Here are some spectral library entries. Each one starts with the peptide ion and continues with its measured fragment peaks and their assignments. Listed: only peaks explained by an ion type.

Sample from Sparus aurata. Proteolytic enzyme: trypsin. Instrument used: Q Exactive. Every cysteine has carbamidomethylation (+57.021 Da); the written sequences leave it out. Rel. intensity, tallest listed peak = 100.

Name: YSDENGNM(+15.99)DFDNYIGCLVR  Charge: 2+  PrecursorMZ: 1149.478
175.1186	28	y1+
245.0759	7	internal DE
274.1867	12	y2+
348.1182	6	b3-H2O+
387.2708	13	y3+
547.3010	8	y4+
604.3221	100	y5+
717.4049	43	y6+
880.4669	18	y7+
910.2869	7	b8-NH3+
994.5096	27	y8+
1109.5388	28	y9+
1256.6078	16	y10+
1371.6300	23	y11+
1625.7323	16	y14-CH4SO+
Confidence: 99%

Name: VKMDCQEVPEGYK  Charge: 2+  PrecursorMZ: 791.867
129.1016	100	y1-H2O+
130.0853	10	y1-NH3+
136.0748	7	imm Y
147.1118	20	y1+
228.1694	15	b2+
284.1227	5	internal PEG
310.1740	4	y2+
359.2096	7	b3+
367.1947	14	y3+
447.1860	4	internal PEGY
474.2360	4	b4+
593.2889	66	y5+
692.3564	13	y6+
742.3268	13	y12++
742.8281	14	y12++ isotope
821.4026	5	y7+
863.3723	3	a7+
891.3666	6	b7+
962.4316	3	a8+
990.4343	12	b8+
1109.4895	7	y9+
1224.5134	11	y10+
1355.5537	21	y11+
Confidence: 99%

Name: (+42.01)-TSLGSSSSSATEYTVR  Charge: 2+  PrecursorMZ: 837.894
136.0751	29	imm Y
171.1122	10	internal LG
173.1279	31	internal SL-CO
175.1181	47	y1+
201.1223	32	internal SL
213.0861	54	b2-H2O+
231.0962	23	b2+
258.1436	27	internal SLG
274.1864	9	y2+
316.1855	37	a3+
326.1695	56	b3-H2O+
344.1803	55	b3+
375.2329	36	y3+
383.1911	16	b4-H2O+
401.2007	81	b4+
470.2228	20	b5-H2O+
488.2332	25	b5+
538.2969	40	y4+
667.3402	21	y5+
768.3837	41	y6+
821.4156	17	y7-H2O+
926.4566	49	y8+
1013.4872	79	y9+
1100.5175	77	y10+
1169.5394	12	y11-H2O+
1187.5496	71	y11+
1274.5762	37	y12+
1313.5935	21	y13-H2O+
1331.6016	100	y13+
Confidence: 99%

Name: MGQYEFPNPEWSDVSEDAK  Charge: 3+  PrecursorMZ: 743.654
159.0908	100	imm W
200.1385	33	y2-H2O+
201.1220	41	y2-NH3+
218.1488	37	y2+
317.1261	29	b3+
333.1751	22	y3+
549.2474	35	y5+
609.2301	18	b5+
631.7748	29	y11++
648.3159	20	y6+
756.2977	26	b6+
763.3434	26	y7+
850.3726	80	y8+
1036.4517	92	y9+
1262.5449	32	y11+
Confidence: 99%